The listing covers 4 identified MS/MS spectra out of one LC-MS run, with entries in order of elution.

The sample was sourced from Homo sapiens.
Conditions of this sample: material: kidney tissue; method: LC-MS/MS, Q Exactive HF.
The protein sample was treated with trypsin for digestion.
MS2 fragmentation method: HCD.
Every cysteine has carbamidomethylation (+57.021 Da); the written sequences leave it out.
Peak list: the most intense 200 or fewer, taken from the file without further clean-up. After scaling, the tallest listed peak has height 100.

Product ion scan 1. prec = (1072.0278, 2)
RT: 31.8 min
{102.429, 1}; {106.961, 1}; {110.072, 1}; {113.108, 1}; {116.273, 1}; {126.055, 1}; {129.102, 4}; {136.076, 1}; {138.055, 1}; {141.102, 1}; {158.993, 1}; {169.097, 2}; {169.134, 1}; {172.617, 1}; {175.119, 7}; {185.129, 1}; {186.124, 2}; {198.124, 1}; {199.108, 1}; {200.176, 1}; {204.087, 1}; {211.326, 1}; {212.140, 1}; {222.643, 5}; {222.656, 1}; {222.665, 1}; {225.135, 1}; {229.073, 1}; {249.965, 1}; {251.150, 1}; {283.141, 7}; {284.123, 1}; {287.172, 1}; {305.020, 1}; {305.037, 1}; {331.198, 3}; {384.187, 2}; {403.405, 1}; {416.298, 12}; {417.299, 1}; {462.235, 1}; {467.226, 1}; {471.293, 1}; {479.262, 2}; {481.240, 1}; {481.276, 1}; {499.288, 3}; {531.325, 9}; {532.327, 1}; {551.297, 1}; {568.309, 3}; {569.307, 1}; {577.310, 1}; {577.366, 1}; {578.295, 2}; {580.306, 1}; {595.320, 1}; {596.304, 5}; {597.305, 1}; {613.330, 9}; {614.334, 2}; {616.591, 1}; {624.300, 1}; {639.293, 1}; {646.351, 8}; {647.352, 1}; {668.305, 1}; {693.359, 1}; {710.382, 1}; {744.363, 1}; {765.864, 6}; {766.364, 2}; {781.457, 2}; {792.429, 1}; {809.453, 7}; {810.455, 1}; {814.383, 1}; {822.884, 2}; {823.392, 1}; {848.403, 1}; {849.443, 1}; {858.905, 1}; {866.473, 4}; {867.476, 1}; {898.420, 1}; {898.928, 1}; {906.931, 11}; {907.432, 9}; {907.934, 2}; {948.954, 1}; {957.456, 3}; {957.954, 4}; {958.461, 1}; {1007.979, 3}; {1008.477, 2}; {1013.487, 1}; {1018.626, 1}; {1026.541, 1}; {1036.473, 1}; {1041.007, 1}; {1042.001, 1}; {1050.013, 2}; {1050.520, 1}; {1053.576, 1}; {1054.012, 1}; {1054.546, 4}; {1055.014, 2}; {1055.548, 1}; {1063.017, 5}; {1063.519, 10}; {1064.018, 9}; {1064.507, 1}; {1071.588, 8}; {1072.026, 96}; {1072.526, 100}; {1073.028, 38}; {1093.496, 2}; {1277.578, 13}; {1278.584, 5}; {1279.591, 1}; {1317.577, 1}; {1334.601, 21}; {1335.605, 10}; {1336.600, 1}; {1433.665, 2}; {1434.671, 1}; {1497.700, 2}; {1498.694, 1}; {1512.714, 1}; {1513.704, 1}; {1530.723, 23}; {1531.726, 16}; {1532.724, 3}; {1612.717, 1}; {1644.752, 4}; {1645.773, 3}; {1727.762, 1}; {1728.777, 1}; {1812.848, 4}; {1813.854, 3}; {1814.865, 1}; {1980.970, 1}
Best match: KTTPANPVGPSGGMSDDDKIR (prob. 99%)
Mass error: +1.6 ppm
Fragment annotation: internal-PA-CO = 141.102, internal-PA = 169.097, y1 = 175.119, internal-TP = 199.108, b2-H2O = 212.140, internal-PAN = 283.141, b3 = 331.198, internal-TPAN = 384.187, y3 = 416.298, y3 M+1 = 417.299, a5 = 471.293, internal-PANPV = 479.262, b5-H2O = 481.276, b5 = 499.288, y4 = 531.325, y4 M+1 = 532.327, b6-H2O = 595.320, b6-NH3 = 596.304, b6-NH3 M+1 = 597.305, b6 = 613.330, b6 M+1 = 614.334, y12++ = 639.293, y5 = 646.351, y5 M+1 = 647.352, b7-NH3 = 693.359, b7 = 710.382, y15++ = 765.864, y15++ M+1 = 766.364, a8 = 781.457, b8-NH3 = 792.429, b8 = 809.453, b8 M+1 = 810.455, y16++ = 822.884, y16++ M+1 = 823.392, y7 = 848.403, b9-NH3 = 849.443, b9 = 866.473, b9 M+1 = 867.476, y18-NH3++ = 898.420, y18-NH3++ M+1 = 898.928, y18++ = 906.931, y18++ M+1 = 907.432, y18++ M+2 = 907.934, y19++ = 957.456, y19++ M+1 = 957.954, y19++ M+2 = 958.461, y20++ = 1007.979, y20++ M+1 = 1008.477, y9 = 1036.473, prec-H2O++ = 1063.017, prec-NH3++ = 1063.519, prec-NH3++ M+1 = 1064.018, prec++ = 1072.026, prec++ M+1 = 1072.526, prec++ M+2 = 1073.028, y10 = 1093.496, y12 = 1277.578, y12 M+1 = 1278.584, y12 M+2 = 1279.591, y13-NH3 = 1317.577, y13 = 1334.601, y13 M+1 = 1335.605, y13 M+2 = 1336.600, y14 = 1433.665, y14 M+1 = 1434.671, b16 = 1497.700, b16 M+1 = 1498.694, y15-H2O = 1512.714, y15 = 1530.723, y15 M+1 = 1531.726, y15 M+2 = 1532.724, b17 = 1612.717, y16 = 1644.752, b18 = 1727.762, b18 M+1 = 1728.777, y18 = 1812.848, y18 M+1 = 1813.854, y18 M+2 = 1814.865

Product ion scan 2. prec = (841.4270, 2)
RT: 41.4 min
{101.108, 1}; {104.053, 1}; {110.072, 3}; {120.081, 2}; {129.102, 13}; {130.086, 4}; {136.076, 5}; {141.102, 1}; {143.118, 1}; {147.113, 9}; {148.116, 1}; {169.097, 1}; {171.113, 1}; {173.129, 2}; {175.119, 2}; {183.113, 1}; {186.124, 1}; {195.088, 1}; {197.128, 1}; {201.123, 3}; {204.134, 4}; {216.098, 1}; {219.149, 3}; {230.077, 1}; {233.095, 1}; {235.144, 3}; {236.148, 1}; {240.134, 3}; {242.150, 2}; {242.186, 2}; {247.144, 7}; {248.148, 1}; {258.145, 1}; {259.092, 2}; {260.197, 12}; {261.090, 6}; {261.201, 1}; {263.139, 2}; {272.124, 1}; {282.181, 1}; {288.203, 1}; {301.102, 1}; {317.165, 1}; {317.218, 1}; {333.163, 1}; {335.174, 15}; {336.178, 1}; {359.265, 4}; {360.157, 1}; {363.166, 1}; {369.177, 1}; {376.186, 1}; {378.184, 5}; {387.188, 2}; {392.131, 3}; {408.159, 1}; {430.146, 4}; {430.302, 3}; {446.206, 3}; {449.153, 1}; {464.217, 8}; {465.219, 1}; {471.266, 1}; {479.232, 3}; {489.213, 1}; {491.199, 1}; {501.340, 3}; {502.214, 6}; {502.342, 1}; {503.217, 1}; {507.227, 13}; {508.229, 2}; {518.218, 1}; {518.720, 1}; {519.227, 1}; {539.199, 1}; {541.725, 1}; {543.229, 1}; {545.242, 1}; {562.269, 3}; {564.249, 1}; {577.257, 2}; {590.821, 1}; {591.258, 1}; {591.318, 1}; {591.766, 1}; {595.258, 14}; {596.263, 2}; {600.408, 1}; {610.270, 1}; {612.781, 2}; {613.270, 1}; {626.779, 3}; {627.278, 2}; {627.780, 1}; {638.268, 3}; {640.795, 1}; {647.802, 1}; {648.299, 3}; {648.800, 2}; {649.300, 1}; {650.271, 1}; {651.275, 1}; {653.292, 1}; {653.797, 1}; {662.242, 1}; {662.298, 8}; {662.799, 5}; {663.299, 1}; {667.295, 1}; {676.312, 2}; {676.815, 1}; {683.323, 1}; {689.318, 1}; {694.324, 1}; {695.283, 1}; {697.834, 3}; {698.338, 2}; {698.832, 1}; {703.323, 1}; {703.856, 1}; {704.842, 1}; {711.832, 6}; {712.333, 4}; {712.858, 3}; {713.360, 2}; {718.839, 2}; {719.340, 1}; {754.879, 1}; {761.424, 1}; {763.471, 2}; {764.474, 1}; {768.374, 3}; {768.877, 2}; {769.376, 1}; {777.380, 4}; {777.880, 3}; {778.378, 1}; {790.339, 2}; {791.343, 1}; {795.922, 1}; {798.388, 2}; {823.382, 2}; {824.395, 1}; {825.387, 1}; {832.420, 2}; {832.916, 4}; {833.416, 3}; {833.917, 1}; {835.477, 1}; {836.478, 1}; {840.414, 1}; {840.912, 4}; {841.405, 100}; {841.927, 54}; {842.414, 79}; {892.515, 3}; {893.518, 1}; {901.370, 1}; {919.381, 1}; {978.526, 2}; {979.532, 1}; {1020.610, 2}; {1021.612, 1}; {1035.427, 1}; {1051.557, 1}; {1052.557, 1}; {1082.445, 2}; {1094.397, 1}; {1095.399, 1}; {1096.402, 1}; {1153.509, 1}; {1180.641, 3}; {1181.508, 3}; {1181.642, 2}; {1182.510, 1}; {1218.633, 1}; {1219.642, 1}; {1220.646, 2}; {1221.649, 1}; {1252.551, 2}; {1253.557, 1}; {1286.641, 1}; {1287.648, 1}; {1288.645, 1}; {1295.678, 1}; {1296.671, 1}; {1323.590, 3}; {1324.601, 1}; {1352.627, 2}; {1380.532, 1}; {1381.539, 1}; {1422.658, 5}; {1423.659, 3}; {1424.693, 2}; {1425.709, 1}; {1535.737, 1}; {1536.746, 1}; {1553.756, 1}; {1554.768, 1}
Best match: KEEDCKEYVAAVLK (prob. 99%)
Mass error: +0.1 ppm
Fragment annotation: a1 = 101.108, y1-H2O = 129.102, y1-NH3 = 130.086, imm. Y = 136.076, internal-VA-CO = 143.118, y1 = 147.113, y1 M+1 = 148.116, internal-VA = 171.113, internal-YV-CO = 235.144, internal-YV-CO M+1 = 236.148, b2-H2O = 240.134, internal-VAA = 242.150, y2-H2O = 242.186, b2 = 258.145, internal-EE = 259.092, y2 = 260.197, y2 M+1 = 261.201, internal-YV = 263.139, y3 = 359.265, b3-H2O = 369.177, b3 = 387.188, y4 = 430.302, y5 = 501.340, b4 = 502.214, y5 M+1 = 502.342, b4 M+1 = 503.217, b8++ = 541.725, y10++ = 590.821, b9++ = 591.258, y10++ M+1 = 591.318, y6 = 600.408, b10++ = 626.779, b10++ M+1 = 627.278, b10++ M+2 = 627.780, b11-H2O++ = 653.292, b5 = 662.242, b11++ = 662.298, b11++ M+1 = 662.799, b11++ M+2 = 663.299, b12-NH3++ = 703.323, y12-H2O++ = 703.856, b12++ = 711.832, b12++ M+1 = 712.333, y12++ = 712.858, y12++ M+1 = 713.360, y7 = 763.471, y7 M+1 = 764.474, b13++ = 768.374, b13++ M+1 = 768.877, b13++ M+2 = 769.376, y13++ = 777.380, y13++ M+1 = 777.880, y13++ M+2 = 778.378, b6 = 790.339, b6 M+1 = 791.343, prec-H2O++ = 832.420, prec-NH3++ = 832.916, prec-NH3++ M+1 = 833.416, prec-NH3++ M+2 = 833.917, y8 = 892.515, y8 M+1 = 893.518, b7-H2O = 901.370, b7 = 919.381, y9 = 1020.610, y9 M+1 = 1021.612, b8 = 1082.445, y10 = 1180.641, b9 = 1181.508, y10 M+1 = 1181.642, b9 M+1 = 1182.510, b10 = 1252.551, b10 M+1 = 1253.557, b11 = 1323.590, b11 M+1 = 1324.601, b12 = 1422.658, b12 M+1 = 1423.659, b13 = 1535.737, b13 M+1 = 1536.746, y13 = 1553.756, y13 M+1 = 1554.768

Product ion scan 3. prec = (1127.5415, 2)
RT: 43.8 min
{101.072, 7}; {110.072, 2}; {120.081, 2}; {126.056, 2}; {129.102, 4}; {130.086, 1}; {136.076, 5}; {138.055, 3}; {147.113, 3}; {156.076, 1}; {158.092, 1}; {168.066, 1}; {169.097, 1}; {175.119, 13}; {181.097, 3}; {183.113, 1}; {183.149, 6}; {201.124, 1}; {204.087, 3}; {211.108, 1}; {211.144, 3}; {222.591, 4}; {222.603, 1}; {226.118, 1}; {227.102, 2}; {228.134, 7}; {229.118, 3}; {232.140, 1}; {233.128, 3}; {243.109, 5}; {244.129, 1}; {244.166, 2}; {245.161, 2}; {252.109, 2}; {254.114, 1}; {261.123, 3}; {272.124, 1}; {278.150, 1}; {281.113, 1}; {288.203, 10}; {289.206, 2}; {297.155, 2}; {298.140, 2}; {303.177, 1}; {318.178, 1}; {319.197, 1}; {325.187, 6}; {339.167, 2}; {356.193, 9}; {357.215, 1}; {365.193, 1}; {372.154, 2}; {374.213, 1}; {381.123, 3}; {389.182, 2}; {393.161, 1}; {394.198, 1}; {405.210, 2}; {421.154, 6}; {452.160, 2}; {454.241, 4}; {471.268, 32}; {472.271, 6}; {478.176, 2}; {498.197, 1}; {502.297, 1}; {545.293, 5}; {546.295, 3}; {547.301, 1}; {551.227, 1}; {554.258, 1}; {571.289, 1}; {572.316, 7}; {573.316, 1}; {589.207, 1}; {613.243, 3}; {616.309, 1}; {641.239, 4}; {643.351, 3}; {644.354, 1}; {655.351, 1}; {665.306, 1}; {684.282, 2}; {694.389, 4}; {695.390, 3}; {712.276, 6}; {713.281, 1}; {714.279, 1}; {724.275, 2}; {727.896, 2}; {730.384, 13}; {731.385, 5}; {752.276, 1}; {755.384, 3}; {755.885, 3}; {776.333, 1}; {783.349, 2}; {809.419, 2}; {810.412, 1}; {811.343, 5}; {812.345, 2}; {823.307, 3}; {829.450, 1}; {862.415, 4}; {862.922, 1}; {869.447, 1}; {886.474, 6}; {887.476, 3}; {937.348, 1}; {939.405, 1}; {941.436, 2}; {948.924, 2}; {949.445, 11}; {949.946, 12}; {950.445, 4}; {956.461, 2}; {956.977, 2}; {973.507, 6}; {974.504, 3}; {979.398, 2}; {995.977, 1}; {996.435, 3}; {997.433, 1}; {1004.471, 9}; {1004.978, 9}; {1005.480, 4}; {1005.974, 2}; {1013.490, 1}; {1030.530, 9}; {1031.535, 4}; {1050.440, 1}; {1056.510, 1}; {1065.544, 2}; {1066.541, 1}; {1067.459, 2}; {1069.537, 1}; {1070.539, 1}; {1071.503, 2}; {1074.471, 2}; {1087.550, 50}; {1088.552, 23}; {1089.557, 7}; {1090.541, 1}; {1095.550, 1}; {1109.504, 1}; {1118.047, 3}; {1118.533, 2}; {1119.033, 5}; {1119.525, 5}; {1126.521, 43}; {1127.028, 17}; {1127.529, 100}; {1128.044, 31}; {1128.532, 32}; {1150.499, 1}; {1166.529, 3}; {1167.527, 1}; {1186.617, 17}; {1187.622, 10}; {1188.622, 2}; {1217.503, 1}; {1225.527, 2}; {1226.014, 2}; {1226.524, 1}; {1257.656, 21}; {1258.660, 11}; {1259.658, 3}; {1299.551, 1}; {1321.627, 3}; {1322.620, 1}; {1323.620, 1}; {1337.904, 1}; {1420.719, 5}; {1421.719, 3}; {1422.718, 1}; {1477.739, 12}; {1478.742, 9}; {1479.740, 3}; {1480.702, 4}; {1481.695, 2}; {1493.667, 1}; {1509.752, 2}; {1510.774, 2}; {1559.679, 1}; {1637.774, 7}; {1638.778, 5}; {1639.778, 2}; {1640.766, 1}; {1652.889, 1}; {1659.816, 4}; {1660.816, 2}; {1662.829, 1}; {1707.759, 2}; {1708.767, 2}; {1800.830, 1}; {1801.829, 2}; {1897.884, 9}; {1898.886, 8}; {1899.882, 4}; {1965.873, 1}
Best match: LNQPYCGYAVGGSGVSATPAQR via the M+1 peak (prob. 90%)
Fragment annotation: imm. Q = 101.072, imm. Y = 136.076, y1-NH3 = 158.092, internal-PA = 169.097, y1 = 175.119, b2-NH3 = 211.108, internal-QP = 226.118, b2 = 228.134, internal-PY-CO = 233.128, internal-NQ = 243.109, internal-SGV = 244.129, internal-PY = 261.123, internal-PAQ = 297.155, y2 = 303.177, b3-NH3 = 339.167, b3 = 356.193, y3 = 374.213, internal-YCG = 381.123, internal-QPY = 389.182, internal-PYC = 421.154, internal-CGYA = 452.160, y4-NH3 = 454.241, y4 = 471.268, y4 M+1 = 472.271, internal-PYCG = 478.176, y5 = 572.316, y5 M+1 = 573.316, b5 = 616.309, internal-PYCGY = 641.239, y6 = 643.351, y6 M+1 = 644.354, internal-PYCGYA = 712.276, internal-PYCGYA M+1 = 713.281, y7 = 730.384, y7 M+1 = 731.385, b6 = 776.333, y8 = 829.450, y9-NH3 = 869.447, y9 = 886.474, y9 M+1 = 887.476, y19++ = 949.445, y19++ M+1 = 949.946, y19++ M+2 = 950.445, y10 = 973.507, y10 M+1 = 974.504, b8-NH3 = 979.398, y20-H2O++ = 1004.471, y20-H2O++ M+1 = 1004.978, y20-H2O++ M+2 = 1005.480, y20-H2O++ M+3 = 1005.974, y11 = 1030.530, y11 M+1 = 1031.535, b9-NH3 = 1050.440, b9 = 1067.459, y12-H2O = 1069.537, y12-H2O M+1 = 1070.539, y12 = 1087.550, y12 M+1 = 1088.552, y12 M+2 = 1089.557, prec-NH3++ = 1118.533, prec-NH3++ M+1 = 1119.033, prec-NH3++ M+2 = 1119.525, b10 = 1166.529, b10 M+1 = 1167.527, y13 = 1186.617, y13 M+1 = 1187.622, y13 M+2 = 1188.622, y14 = 1257.656, y14 M+1 = 1258.660, y14 M+2 = 1259.658, y15 = 1420.719, y15 M+1 = 1421.719, y15 M+2 = 1422.718, y16 = 1477.739, y16 M+1 = 1478.742, y16 M+2 = 1479.740, y17 = 1637.774, y17 M+1 = 1638.778, y17 M+2 = 1639.778, y18 = 1800.830, y18 M+1 = 1801.829, y19 = 1897.884, y19 M+1 = 1898.886, y19 M+2 = 1899.882

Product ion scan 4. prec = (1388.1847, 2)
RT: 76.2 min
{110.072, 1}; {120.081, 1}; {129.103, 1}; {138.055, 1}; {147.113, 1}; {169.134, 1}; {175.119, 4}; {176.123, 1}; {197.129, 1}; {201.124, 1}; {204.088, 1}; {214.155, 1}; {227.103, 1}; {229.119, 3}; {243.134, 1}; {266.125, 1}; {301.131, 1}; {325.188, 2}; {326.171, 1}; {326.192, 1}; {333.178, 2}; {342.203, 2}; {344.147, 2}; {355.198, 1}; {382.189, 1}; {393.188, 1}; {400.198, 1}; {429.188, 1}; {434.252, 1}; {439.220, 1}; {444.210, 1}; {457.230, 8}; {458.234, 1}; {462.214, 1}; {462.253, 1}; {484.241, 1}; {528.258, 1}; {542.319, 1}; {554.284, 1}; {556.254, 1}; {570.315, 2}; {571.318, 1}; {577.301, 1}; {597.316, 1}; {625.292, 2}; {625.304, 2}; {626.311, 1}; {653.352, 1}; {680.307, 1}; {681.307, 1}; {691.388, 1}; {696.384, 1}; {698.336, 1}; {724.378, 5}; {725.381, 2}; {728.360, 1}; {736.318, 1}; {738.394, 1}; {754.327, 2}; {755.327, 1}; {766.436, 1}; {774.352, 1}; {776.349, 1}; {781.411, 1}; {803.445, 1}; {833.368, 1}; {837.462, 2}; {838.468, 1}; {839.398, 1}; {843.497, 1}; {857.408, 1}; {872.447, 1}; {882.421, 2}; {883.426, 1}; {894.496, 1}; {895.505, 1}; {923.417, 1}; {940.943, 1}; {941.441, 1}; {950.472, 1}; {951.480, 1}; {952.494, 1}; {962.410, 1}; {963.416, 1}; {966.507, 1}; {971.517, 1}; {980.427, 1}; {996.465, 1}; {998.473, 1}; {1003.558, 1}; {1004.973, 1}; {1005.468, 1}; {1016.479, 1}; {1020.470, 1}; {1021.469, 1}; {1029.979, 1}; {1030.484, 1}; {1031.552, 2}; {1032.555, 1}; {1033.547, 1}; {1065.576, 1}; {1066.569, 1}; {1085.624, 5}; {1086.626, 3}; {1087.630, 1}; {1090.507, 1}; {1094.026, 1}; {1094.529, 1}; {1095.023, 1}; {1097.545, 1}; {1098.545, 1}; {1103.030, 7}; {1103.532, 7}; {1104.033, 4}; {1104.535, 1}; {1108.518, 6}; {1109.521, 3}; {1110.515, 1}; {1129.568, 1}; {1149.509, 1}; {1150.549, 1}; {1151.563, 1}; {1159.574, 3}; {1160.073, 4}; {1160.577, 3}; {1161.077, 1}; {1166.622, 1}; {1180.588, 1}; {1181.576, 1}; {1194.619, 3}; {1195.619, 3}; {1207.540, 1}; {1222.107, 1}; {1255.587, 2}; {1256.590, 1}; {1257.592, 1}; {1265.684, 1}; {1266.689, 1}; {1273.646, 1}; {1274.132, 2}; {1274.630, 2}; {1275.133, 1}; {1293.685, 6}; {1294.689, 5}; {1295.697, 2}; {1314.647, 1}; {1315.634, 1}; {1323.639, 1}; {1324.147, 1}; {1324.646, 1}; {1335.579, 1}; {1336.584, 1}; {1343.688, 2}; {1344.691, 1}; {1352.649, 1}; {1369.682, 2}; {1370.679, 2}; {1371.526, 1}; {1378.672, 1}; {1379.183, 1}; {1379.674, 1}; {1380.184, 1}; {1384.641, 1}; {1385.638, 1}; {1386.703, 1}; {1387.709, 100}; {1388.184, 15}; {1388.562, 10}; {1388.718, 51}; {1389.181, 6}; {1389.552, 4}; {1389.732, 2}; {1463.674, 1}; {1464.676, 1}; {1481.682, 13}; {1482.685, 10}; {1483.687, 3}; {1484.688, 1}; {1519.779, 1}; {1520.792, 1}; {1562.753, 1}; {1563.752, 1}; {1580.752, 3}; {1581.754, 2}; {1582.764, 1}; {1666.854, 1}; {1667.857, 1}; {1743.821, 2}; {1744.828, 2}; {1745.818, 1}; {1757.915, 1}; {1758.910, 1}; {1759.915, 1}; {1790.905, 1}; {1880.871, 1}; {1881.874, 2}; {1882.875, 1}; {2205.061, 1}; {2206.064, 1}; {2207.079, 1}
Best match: LDLDIPVQHYVPEFPEKEYEGEK via the M+1 peak (prob. 90%)
Fragment annotation: imm. H = 110.072, imm. F = 120.081, y1-H2O = 129.103, y1 = 147.113, internal-PV-CO = 169.134, internal-PV = 197.129, a2 = 201.124, internal-PE = 227.103, b2 = 229.119, internal-QH = 266.125, internal-HY = 301.131, internal-PVQ = 325.188, internal-DIP = 326.171, internal-PVQ M+1 = 326.192, y3 = 333.178, b3 = 342.203, internal-DLD = 344.147, internal-PEK = 355.198, internal-HYV = 400.198, internal-QHY = 429.188, b4-H2O = 439.220, y4-H2O = 444.210, b4 = 457.230, b4 M+1 = 458.234, internal-PEKE = 484.241, internal-VQHY = 528.258, a5 = 542.319, b5 = 570.315, b5 M+1 = 571.318, internal-PVQHYV = 724.378, internal-PVQHYV M+1 = 725.381, internal-PEFPEK = 728.360, y6-H2O = 736.318, y6 = 754.327, y6 M+1 = 755.327, b7 = 766.436, internal-PEKEYE = 776.349, y7 = 882.421, y7 M+1 = 883.426, b8 = 894.496, b8 M+1 = 895.505, y15++ = 940.943, y15++ M+1 = 941.441, y16-NH3++ = 996.465, a9 = 1003.558, y16++ = 1004.973, y16++ M+1 = 1005.468, b9 = 1031.552, b9 M+1 = 1032.555, y9-H2O = 1090.507, y18-H2O++ = 1094.026, y18-H2O++ M+1 = 1094.529, y18-H2O++ M+2 = 1095.023, y18++ = 1103.030, y18++ M+1 = 1103.532, y18++ M+2 = 1104.033, y18++ M+3 = 1104.535, y9 = 1108.518, y9 M+1 = 1109.521, y9 M+2 = 1110.515, y19++ = 1159.574, y19++ M+1 = 1160.073, y19++ M+2 = 1160.577, y19++ M+3 = 1161.077, a10 = 1166.622, b10 = 1194.619, b10 M+1 = 1195.619, y10 = 1255.587, y10 M+1 = 1256.590, y10 M+2 = 1257.592, a11 = 1265.684, a11 M+1 = 1266.689, b11 = 1293.685, b11 M+1 = 1294.689, b11 M+2 = 1295.697, prec-H2O++ = 1378.672, prec-NH3++ = 1379.183, prec-NH3++ M+1 = 1379.674, prec-NH3++ M+2 = 1380.184, y11 = 1384.641, y11 M+1 = 1385.638, y12-H2O = 1463.674, y12-H2O M+1 = 1464.676, y12 = 1481.682, y12 M+1 = 1482.685, y12 M+2 = 1483.687, y12 M+3 = 1484.688, b13 = 1519.779, b13 M+1 = 1520.792, y13-H2O = 1562.753, y13-H2O M+1 = 1563.752, y13 = 1580.752, y13 M+1 = 1581.754, y13 M+2 = 1582.764, b14 = 1666.854, b14 M+1 = 1667.857, y14 = 1743.821, y14 M+1 = 1744.828, y14 M+2 = 1745.818, y15 = 1880.871, y15 M+1 = 1881.874, y15 M+2 = 1882.875, y18 = 2205.061, y18 M+1 = 2206.064, y18 M+2 = 2207.079